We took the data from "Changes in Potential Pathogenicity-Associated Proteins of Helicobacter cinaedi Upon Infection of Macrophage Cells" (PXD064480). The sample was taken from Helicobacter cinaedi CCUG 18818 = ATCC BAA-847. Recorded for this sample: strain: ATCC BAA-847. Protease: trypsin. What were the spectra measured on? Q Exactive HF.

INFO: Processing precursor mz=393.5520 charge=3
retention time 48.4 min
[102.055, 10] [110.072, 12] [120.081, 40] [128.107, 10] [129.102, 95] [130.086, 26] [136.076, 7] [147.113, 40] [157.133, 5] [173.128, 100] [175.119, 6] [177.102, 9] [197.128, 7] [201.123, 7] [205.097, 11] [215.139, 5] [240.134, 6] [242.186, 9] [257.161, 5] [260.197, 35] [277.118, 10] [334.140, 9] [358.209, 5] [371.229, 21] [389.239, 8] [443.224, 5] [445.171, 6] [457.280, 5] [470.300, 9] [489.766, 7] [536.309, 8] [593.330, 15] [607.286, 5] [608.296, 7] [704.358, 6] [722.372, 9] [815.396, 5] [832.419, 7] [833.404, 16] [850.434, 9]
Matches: {"SIKQEGFELK": "secure, 99%"}
Chemical formula: C53H87N13O17; Calculated monoisotopic mass: 1177.6343 Da; Share of listed intensity explained: 85%; Bonds covered: 8 of 9; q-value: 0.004; Measured neutral mass: 1177.634 Da; Order not fixed by the main ion series: S1-I2
Ions assigned: 147.11 -> y1 +K, 260.20 -> y2 +L, 389.24 -> y3 +E, 536.31 -> y4 +F, 593.33 -> y5 +G, 722.37 -> y6 +E, 850.43 -> y7 +Q, 489.77 -> y8(2+) +K, 201.12 -> b2 +SI, 457.28 -> b4 +KQ, 129.10 -> y1-H2O, 130.09 -> y1-NH3, 242.19 -> y2-H2O, 371.23 -> y3-H2O, 704.36 -> y6-H2O, 832.42 -> y7-H2O, 833.40 -> y7-NH3, 173.13 -> a2, 177.10 -> internal-GF-CO, 205.10 -> internal-GF, 257.16 -> internal-KQ, 277.12 -> internal-FE, 334.14 -> internal-EGF, 443.22 -> internal-KQEG, 102.06 -> imm. E, 120.08 -> imm. F